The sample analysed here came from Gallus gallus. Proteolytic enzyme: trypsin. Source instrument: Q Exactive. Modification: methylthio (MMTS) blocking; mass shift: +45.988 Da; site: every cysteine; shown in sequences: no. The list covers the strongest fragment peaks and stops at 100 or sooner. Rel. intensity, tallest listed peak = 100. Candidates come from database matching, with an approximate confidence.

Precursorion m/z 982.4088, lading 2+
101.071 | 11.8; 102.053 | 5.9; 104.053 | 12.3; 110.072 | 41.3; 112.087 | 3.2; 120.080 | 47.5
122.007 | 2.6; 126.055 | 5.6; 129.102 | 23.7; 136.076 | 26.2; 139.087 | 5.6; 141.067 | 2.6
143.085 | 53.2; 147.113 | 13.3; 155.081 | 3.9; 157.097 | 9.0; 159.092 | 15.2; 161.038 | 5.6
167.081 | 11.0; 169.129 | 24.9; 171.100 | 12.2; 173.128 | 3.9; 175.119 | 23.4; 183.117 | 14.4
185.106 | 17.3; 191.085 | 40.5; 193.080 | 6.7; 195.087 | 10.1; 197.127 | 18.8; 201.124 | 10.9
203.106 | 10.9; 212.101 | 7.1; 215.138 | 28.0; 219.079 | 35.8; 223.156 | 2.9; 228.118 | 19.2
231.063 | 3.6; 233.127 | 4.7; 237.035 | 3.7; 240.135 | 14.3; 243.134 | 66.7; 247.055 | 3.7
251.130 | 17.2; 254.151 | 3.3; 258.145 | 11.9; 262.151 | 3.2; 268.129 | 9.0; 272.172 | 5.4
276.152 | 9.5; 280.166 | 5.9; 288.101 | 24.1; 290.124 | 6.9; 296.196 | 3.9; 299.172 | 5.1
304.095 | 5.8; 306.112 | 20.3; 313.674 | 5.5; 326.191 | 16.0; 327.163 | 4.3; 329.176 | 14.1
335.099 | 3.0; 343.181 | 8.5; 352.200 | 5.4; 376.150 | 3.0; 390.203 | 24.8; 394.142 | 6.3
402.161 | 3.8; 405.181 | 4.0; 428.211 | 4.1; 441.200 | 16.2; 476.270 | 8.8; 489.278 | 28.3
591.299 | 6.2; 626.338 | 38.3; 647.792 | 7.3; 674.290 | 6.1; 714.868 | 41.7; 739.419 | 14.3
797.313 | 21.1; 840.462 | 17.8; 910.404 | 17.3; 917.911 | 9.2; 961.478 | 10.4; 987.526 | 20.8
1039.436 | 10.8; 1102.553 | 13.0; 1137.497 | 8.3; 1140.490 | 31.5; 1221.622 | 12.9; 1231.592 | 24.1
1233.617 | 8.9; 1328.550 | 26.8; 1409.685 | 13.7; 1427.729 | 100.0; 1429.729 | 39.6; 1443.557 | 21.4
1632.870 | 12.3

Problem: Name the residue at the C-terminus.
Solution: The residue is lysine (K).

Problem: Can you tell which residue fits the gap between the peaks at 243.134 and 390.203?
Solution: The match is phenylalanine (F): gap 147.069, residue mass 147.068.

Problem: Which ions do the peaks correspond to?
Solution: y1 +K at 147.11 | y2 +E at 276.15 | y4 +SI at 476.27 | y5 +D at 591.30 | y7 +GC at 797.31 | y8 +L at 910.40 | y9 +E at 1039.44 | y10 +T at 1140.49 | y12 +GM at 1328.55 | y13 +D at 1443.56 | b2 +LE at 243.13 | b3 +F at 390.20 | y1-H2O at 129.10 | y2-H2O at 258.15 | a2 at 215.14 | int(MDG) at 304.10 | int(FMD) at 394.14 | immonium M at 104.05 | immonium F at 120.08

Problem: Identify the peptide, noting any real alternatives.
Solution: {"LEFMDGMTELGCDSIEK": "firm, 99%"}

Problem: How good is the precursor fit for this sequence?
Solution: The m/z calculates to 982.4114, so the error is -2.7 ppm.

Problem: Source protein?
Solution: DCN1-like protein 1 (DCUN1D1, Q5ZKU1), residues 120 to 136.

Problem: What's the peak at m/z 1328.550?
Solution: m/z 1328.550: y12, the last 12 residues (GMTELGCDSIEK), charge 1+.